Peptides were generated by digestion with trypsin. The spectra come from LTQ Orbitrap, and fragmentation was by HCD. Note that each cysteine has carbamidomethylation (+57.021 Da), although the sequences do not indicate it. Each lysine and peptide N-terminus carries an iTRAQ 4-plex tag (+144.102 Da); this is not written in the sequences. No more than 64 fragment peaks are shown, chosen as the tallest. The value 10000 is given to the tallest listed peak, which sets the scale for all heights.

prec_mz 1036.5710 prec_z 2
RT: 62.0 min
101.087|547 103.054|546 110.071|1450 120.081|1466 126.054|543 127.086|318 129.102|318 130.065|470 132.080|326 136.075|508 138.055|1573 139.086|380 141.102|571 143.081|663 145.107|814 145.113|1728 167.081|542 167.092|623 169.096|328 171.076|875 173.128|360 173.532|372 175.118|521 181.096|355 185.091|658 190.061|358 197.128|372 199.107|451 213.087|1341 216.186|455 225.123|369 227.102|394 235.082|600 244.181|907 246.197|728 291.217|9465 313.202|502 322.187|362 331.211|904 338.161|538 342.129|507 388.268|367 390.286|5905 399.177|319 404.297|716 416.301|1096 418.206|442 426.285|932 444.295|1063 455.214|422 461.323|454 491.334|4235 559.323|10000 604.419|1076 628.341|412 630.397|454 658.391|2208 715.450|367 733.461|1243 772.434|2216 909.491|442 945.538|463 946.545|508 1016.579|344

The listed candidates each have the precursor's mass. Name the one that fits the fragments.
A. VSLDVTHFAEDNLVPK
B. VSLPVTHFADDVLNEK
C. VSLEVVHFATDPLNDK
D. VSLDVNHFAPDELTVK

Chosen: D (VSLDVNHFAPDELTVK). b and y ion matches: 7 for A, 4 for B, 4 for C and 14 for D.

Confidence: secure
Assigned peaks:
110.07 imm H
120.08 imm F
141.10 internal AP-CO
169.10 internal AP
185.09 internal PD-CO
213.09 internal PD
216.19 a1
244.18 b1
291.22 y1
313.20 b2-H2O
331.21 b2
342.13 internal PDE
390.29 y2
399.18 internal NHF
416.30 a3
426.29 b3-H2O
444.30 b3
455.21 internal PDEL
491.33 y3
559.32 b4
604.42 y4
630.40 a5
658.39 b5
715.45 y5-H2O
733.46 y5
772.43 b6
909.49 b7
945.54 y7
946.55 y7 M+1
1016.58 y8